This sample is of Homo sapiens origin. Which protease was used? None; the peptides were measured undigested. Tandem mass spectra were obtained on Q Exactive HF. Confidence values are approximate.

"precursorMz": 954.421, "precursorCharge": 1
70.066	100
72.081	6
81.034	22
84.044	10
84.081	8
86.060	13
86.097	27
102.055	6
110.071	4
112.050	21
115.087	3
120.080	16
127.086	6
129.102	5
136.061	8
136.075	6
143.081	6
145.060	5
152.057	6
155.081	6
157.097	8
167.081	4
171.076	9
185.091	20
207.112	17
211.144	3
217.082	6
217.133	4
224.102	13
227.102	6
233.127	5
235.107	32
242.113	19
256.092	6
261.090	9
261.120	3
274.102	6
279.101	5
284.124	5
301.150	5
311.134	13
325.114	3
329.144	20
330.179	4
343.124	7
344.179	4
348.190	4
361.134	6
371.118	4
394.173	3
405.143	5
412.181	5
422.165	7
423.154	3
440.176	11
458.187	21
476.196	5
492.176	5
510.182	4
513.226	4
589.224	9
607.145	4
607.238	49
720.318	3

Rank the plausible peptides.
SFLPSGSEM (prob. 98%)

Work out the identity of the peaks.
70.066 -> Imm-P, 607.238 -> y6, 235.107 -> b2, 86.097 -> Imm-L/I, 458.187 -> internal PSGSE, 329.144 -> internal PSGS, 185.091 -> internal PS, 242.113 -> internal PSG, 207.112 -> a2, 120.080 -> Imm-F, 224.102 -> internal PSG-H2O, 84.044 -> Imm-E-H2O, 261.090 -> y2-H2O, 589.224 -> y6-H2O, 157.097 -> internal PS-CO, 274.102 -> internal GSE, 361.134 -> internal SGSE, 217.082 -> internal SE, 102.055 -> Imm-E, 256.092 -> internal GSE-H2O, 405.143 -> y4-H2O, 492.176 -> y5-H2O, 145.060 -> internal SG, 279.101 -> y2, 510.182 -> y5, 348.190 -> b3, 167.081 -> internal PS-H2O, 211.144 -> internal LP, 720.318 -> y7, 423.154 -> y4